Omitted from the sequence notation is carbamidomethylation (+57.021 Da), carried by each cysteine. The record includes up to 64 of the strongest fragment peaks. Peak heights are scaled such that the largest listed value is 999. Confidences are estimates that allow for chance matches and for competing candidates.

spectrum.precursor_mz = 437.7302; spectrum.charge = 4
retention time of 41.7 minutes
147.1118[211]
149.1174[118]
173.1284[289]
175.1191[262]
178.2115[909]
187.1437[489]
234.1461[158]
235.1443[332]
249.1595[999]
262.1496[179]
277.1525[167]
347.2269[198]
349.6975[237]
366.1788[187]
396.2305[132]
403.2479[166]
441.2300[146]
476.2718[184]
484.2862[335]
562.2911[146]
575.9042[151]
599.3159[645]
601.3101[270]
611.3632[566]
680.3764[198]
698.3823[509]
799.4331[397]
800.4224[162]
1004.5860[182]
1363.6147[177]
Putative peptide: YIK[GG]TSGNATVDHLSK
Conf.: 99%
Elemental formula: C75H122N22O26; Calculated mass: 1746.8901 Da; Precursor mass error: +0.9 ppm; Intensity explained: 47%; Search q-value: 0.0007; From protein: E3 ubiquitin-protein ligase RING2 (RNF2, Q99496); Position in protein: 247-261; Species: Homo sapiens; Stretches of unproven order: Y1-I2, K3-A8
Peak identities: 147.1118 y(1), 234.1461 y(2), 249.1595 a(2), 277.1525 b(2), 347.2269 y(3), 349.6975 y(6)++, 366.1788 int. DHL, 484.2862 y(4), 599.3159 y(5), 680.3764 y(6)-H2O, 698.3823 y(6), 799.4331 y(7)

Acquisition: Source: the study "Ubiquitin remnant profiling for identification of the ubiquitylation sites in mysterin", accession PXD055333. The biological material was derived from Homo sapiens. The sample: strain: HEK293T; material: cells; genotype: mysterin RING finger mutant (H4014N) overexpression; extract: K-ε-GG ubiquitin remnant peptide enrichment. Protein digestion was performed with trypsin. Setup: Orbitrap Fusion Lumos, HCD.